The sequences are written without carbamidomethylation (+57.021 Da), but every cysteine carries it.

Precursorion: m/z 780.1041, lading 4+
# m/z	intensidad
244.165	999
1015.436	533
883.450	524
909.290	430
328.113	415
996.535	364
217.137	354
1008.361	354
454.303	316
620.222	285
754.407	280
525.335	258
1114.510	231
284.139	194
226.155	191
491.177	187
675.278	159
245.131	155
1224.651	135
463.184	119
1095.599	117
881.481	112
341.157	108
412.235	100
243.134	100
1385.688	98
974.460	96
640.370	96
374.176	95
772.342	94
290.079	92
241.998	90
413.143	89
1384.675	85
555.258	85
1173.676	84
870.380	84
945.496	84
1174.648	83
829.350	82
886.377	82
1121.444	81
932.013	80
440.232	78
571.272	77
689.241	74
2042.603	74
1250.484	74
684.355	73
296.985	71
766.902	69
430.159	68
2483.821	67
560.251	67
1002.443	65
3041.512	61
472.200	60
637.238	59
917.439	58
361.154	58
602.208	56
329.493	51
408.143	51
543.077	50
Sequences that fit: {"MIEWDPWGVPDDYECEVIENDAPIPK": "99%"}
Modified residues: only the fixed ones | Calculated mass: 3116.3783 Da | Share of listed intensity explained: 69%
Peak assignments:
- a2, 217.137
- y2-H2O, 226.155
- internal-IE, 243.134
- y2, 244.165
- b2, 245.131
- internal-PW, 284.139
- internal-EC, 290.079
- internal-PDD, 328.113
- internal-PWG, 341.157
- b3, 374.176
- internal-DYE, 408.143
- internal-ENDA, 430.159
- internal-PWGV, 440.232
- y4, 454.303
- internal-IEND, 472.200
- internal-PDDY, 491.177
- y5, 525.335
- b4, 560.251
- internal-PDDYE, 620.222
- y6, 640.370
- b5, 675.278
- y7, 754.407
- b6, 772.342
- y8, 883.450
- y9, 996.535
- y17++, 1002.443
- b8, 1015.436
- y10, 1095.599
- b9, 1114.510
- y11, 1224.651
- y12, 1384.675
- y12 isotope, 1385.688

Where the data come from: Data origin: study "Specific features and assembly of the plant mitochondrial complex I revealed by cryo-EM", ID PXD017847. Sample origin: Brassica oleracea var. botrytis. Acquisition instrument: Q Exactive.